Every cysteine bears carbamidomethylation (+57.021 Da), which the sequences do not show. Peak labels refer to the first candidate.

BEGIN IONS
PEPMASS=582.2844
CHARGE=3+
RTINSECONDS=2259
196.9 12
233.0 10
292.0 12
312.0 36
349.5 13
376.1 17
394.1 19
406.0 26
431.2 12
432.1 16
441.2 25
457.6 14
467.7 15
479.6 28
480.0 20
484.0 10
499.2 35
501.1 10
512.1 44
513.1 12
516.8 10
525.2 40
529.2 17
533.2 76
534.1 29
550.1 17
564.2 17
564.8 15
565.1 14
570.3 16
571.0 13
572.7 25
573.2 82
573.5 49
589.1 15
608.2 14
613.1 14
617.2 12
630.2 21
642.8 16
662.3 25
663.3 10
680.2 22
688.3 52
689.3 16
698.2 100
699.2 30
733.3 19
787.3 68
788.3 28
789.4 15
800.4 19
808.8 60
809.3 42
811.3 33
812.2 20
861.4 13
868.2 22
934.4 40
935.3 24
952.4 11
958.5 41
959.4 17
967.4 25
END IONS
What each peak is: y(2) +HR = 312.0 | y(3) +E = 441.2 | y(4) +A = 512.1 | y(6) +DA = 698.2 | y(7) +L = 811.3 | y(8) +F = 958.5 | y(8)++ = 479.6 | y(9)++ +V = 529.2 | y(11)++ +QV = 642.8 | y(14)++ +GCD = 808.8 | b(5) = 589.1 | b(6) +V = 688.3 | b(7) +V = 787.3 | b(7)++ = 394.1 | b(8) +F = 934.4 | b(8)++ = 467.7 | b(11)++ +LDA = 617.2 | y(6)-H2O = 680.2 | y(4) 13C = 513.1 | b(6) 13C = 689.3 | y(6) 13C = 699.2 | b(7) 13C = 788.3 | y(7) 13C = 812.2 | b(8) 13C = 935.3 | y(8) 13C = 959.4
Best candidate: KGCDQVVFLDAAEHR
Match confidence: very high, 99%
Elemental formula: C74H117N23O24S
Theoretical neutral mass: 1743.8363 Da
Intensity explained: 48%
Bond coverage: 10 of 14
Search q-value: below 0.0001

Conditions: Source species: Rhizobium cf. leguminosarum. Sample details: material: whole cell lysate; treatment: sulfoquinovose. The sample was digested using trypsin. The measurements used LTQ Orbitrap Elite as the mass spectrometer and CID for fragmentation. MS2 resolution: low (0.5 m/z tolerance).